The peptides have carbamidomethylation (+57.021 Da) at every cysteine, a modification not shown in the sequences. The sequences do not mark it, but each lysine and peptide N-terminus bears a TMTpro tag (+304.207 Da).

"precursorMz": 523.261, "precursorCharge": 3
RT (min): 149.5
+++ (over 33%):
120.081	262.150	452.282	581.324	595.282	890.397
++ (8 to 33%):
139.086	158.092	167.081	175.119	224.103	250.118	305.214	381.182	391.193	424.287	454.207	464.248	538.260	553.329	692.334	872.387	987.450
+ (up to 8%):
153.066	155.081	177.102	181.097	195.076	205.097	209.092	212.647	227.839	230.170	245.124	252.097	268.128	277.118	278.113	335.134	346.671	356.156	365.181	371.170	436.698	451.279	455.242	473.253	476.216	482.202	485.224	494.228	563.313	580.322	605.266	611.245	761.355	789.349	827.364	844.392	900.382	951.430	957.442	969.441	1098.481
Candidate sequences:
  FEPES[-18.0106]PGFESR (prob. 90%)
Modifications: dehydration on S5
Chemical formula: C65[13C]7H103N15[15N]2O22
Calculated monoisotopic mass: 1566.7639 Da
Cleavages seen: 10 of 10
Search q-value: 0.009
Measured neutral mass: 1566.761 Da
Order not shown by the fragments: none
Identified fragments: 175.119 = y1; 262.150 = y2; 391.193 = y3; 538.260 = y4; 595.282 = y5; 692.334 = y6; 346.671 = y6++; 761.355 = y7; 381.182 = y7++; 890.397 = y8; 987.450 = y9; 494.228 = y9++; 452.282 = b1; 581.324 = b2; 158.092 = y1-NH3; 245.124 = y2-NH3; 872.387 = y8-H2O; 436.698 = y8-H2O++; 969.441 = y9-H2O; 485.224 = y9-H2O++; 1098.481 = y10-H2O; 563.313 = b2-H2O; 424.287 = a1; 553.329 = a2; 139.086 = int S[-18.0106]P-CO; 155.081 = int PG; 167.081 = int S[-18.0106]P; 177.102 = int GF-CO; 205.097 = int GF; 224.103 = int S[-18.0106]PG; 277.118 = int FE; 371.170 = int S[-18.0106]PGF; 120.081 = imm. F; 305.214 = whole tag

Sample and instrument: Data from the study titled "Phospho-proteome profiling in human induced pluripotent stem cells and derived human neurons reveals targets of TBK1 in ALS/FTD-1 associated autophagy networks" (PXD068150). Sample organism: Homo sapiens. Sample details: method: TMTpro 18-plex, Orbitrap HCD MS2. The protease used was trypsin. Precursors were fragmented using HCD.